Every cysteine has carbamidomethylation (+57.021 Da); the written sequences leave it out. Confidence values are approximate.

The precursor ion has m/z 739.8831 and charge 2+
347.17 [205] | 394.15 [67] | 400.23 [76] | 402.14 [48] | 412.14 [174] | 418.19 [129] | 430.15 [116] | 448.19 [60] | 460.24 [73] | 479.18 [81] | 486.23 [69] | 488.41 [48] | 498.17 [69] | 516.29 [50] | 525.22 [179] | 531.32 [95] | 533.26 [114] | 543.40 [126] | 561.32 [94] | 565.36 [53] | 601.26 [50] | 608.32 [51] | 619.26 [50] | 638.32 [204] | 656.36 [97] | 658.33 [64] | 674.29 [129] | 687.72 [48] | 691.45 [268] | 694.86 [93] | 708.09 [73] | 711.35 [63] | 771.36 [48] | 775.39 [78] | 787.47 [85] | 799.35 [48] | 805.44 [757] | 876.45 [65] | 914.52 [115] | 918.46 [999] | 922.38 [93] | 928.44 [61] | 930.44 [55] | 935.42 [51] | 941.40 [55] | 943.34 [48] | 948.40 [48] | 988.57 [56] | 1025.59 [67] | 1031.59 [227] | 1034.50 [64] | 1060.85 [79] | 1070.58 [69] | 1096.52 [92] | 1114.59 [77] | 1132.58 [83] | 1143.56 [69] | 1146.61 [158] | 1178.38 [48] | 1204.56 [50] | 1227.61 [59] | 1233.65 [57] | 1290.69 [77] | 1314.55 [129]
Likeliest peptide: STGSDILNCIASIK (0.99)
Modifications: only the fixed ones
Molecular formula: C61H107N17O23S
Calculated mass: 1477.7446 Da
Bond coverage: 10 of 13
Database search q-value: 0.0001
Explained peaks:
347.17	y3 +SIK
418.19	y4 +A
531.32	y5 +I
691.45	y6 +C
805.44	y7 +N
918.46	y8 +L
1031.59	y9 +I
516.29	y9^2+
1146.61	y10 +D
1233.65	y11 +S
1290.69	y12 +G
448.19	b5
561.32	b6 +I
674.29	b7 +L
948.40	b9 +NC
1132.58	b11 +IA
400.23	y4-18
787.47	y7-18
430.15	b5-18
656.36	b7-18
771.36	b8-17
930.44	b9-18
1114.59	b11-18
1314.55	b13-18
533.26	a6

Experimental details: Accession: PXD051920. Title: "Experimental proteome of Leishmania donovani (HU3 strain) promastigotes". This one is from Leishmania donovani. Recorded for this sample: strain: HU3; material: promastigote cells; time: mid-logarithmic growth phase; medium: RPMI with 10% fetal bovine serum and hemin. The digesting enzyme was trypsin. Acquired on LTQ Orbitrap Velos. Fragment masses are of low resolution, good to about 0.5 m/z.